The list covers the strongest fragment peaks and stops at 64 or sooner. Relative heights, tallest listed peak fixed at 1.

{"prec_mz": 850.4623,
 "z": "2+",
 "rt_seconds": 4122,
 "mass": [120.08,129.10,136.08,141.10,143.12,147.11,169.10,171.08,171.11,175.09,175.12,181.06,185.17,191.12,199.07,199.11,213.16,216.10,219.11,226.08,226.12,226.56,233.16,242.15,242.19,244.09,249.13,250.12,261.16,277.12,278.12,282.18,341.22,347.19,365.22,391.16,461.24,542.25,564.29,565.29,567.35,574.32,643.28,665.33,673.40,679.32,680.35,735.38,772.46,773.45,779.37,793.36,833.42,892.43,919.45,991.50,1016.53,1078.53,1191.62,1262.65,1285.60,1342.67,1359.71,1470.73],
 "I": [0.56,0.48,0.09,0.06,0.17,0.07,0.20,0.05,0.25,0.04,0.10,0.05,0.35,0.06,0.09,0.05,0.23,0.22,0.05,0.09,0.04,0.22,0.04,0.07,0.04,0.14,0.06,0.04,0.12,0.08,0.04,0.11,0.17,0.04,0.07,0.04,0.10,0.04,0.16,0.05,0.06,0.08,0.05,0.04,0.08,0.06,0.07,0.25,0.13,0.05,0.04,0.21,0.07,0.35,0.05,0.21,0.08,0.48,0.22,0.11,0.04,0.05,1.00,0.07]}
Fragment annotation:
175.12 → y1+
564.29 → y4+
679.32 → y5+
793.36 → y6+
892.43 → y7+
991.50 → y8+
1078.53 → y9+
1191.62 → y10+
1262.65 → y11+
1359.71 → y12+
213.16 → b2+
341.22 → b3+
1470.73 → y13-NH3+
735.38 → y13-H2O++
185.17 → a2+
141.10 → int(PA-CO)
169.10 → int(PA)
216.10 → int(DQ-CO)
226.12 → int(QP)
242.15 → int(IQ)
244.09 → int(DQ)
282.18 → int(PAL)
567.35 → int(PALSVV)
120.08 → immonium F
Possible identities:
* VIQPALSVVNDQNFR | 0.99
Formula: C75H122N22O23; Share of listed intensity explained: 62%; Cleavages seen: 11 of 14; Protein's organism: Fervidobacterium pennivorans; Order not fixed by the main ion series: V1-I2, Q12-F14

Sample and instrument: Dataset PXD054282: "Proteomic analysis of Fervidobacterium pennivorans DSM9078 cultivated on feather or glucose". Species: Fervidobacterium pennivorans DSM 9078. Sample conditions: strain: DSM 9078; genome: CP003260. Digest: trypsin. MS/MS acquired on Orbitrap Exploris 480.